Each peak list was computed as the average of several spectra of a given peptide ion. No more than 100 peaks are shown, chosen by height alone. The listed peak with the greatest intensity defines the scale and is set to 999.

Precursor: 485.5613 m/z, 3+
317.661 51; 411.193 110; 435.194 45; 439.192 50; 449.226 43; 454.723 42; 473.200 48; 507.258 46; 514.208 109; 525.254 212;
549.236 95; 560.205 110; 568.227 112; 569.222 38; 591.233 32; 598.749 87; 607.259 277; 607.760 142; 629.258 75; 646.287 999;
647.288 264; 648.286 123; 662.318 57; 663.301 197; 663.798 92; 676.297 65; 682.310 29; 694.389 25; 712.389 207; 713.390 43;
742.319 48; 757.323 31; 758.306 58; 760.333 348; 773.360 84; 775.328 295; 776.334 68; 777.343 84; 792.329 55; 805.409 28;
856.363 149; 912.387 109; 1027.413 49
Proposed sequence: QLSVDHEPNMER
Estimated probability: 0.99
Next best: none close
Molecular formula: C59H95N19O22S
Intensity explained: 64%
Residues whose order the peaks leave open: Q1-L2, S3-V4, M10-R12
Labelled peaks:
- 435.194: y3+
- 549.236: y4+
- 646.287: y5+
- 775.328: y6+
- 912.387: y7+
- 1027.413: y8+
- 514.208: y8++
- 607.259: y10++
- 629.258: y5-NH3+
- 757.323: y6-H2O+
- 758.306: y6-NH3+
- 598.749: y10-NH3++
- 525.254: b5-H2O+
- 662.318: b6-H2O+
- 663.301: b6-NH3+
- 439.192: internal-SVDH
- 607.760: y10++ M+1
- 647.288: y5+ M+1
- 648.286: y5+ M+2
- 776.334: y6+ M+1

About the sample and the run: In terms of species, the sample is from Zea mays. The spectra were recorded with CID fragmentation.